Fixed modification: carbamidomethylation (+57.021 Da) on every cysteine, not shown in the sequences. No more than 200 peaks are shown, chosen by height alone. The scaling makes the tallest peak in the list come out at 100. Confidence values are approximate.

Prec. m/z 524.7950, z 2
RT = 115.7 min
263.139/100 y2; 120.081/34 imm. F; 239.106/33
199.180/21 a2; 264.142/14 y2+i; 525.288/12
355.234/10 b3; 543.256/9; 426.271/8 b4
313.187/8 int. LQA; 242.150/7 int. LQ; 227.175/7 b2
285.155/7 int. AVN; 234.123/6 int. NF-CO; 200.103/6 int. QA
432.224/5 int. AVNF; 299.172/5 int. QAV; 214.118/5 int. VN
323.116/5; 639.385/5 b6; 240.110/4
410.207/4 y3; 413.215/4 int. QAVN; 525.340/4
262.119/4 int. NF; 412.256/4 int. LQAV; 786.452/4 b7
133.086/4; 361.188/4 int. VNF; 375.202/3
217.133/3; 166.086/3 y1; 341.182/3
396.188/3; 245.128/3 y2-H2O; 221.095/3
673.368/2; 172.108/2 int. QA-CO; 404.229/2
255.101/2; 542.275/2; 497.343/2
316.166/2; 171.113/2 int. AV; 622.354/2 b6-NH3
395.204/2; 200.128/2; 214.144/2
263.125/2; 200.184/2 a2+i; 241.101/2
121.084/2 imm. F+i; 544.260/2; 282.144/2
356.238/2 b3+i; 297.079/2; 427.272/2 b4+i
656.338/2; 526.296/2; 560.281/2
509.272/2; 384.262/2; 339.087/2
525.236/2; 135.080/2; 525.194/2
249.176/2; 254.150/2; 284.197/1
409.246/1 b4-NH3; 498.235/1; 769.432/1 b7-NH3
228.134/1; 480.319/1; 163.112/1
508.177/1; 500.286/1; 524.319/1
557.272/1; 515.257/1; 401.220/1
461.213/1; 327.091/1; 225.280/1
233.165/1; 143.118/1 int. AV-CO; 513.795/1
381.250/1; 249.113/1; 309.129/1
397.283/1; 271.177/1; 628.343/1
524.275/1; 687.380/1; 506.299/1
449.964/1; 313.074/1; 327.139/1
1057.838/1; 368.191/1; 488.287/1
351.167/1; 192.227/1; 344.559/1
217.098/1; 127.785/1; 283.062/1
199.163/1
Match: ILQAVNFPF
How sure: 99%
Modified residues: none
Intensity explained: 62%
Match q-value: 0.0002
Measured neutral mass: 1047.575 Da

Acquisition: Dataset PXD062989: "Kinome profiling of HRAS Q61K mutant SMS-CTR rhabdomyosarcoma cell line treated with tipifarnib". Source organism: Homo sapiens. Recorded for this sample: strain: SMS-CTR; material: rhabdomyosarcoma cell line; genotype: HRAS Q61K mutant; extract: multiplexed kinase inhibitor bead enrichment. Digest: trypsin. These are HCD spectra acquired on Q Exactive HF.